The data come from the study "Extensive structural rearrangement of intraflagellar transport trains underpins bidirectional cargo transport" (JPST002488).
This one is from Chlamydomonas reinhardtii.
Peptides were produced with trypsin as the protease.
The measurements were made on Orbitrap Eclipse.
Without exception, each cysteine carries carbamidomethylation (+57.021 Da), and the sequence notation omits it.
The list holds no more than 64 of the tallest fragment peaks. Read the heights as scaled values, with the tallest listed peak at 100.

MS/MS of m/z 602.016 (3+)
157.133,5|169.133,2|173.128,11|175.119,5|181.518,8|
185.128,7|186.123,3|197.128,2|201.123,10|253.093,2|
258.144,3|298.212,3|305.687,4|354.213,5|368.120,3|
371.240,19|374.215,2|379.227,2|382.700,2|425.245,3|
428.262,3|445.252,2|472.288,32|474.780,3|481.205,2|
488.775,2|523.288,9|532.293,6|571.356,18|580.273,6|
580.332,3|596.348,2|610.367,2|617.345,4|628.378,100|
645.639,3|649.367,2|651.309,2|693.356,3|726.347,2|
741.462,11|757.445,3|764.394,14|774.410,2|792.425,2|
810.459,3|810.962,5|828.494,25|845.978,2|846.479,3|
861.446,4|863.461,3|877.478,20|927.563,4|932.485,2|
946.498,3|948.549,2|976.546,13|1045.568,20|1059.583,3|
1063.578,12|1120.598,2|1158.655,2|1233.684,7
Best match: LALVDHDLVSLGVTPVR
Reliability: 0.99
Alternative assignments: -
PTMs: none
Elemental formula: C81H138N22O24
Calculated monoisotopic mass: 1803.0254 Da
Intensity explained: 86%
Bond coverage: 13 of 16
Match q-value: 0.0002
Neutral mass: 1803.026 Da
Order not shown by the fragments: V4-H6, P15-V16
Fragment ions:
y1: 175.119
y3: 371.240
y3(2+): 186.123
y4: 472.288
y5: 571.356
y6: 628.378
y7: 741.462
y8: 828.494
y9: 927.563
y15(2+): 810.459
y16(2+): 845.978
b2: 185.128
b3: 298.212
b6: 649.367
b7: 764.394
b7(2+): 382.700
b8: 877.478
b9: 976.546
b9(2+): 488.775
b10: 1063.578
b10(2+): 532.293
b12: 1233.684
b12(2+): 617.345
y3-NH3: 354.213
y6-H2O: 610.367
y6-H2O(2+): 305.687
b10-H2O: 1045.568
b10-H2O(2+): 523.288
b11-H2O: 1158.655
a2: 157.133
a9: 948.549
int(PV-CO): 169.133
int(SL-CO): 173.128
int(PV): 197.128
int(SL): 201.123
int(DH): 253.093
int(SLG): 258.144
int(DHD): 368.120
int(DHDL): 481.205
y15(2+)+i: 810.962
y16(2+)+i: 846.479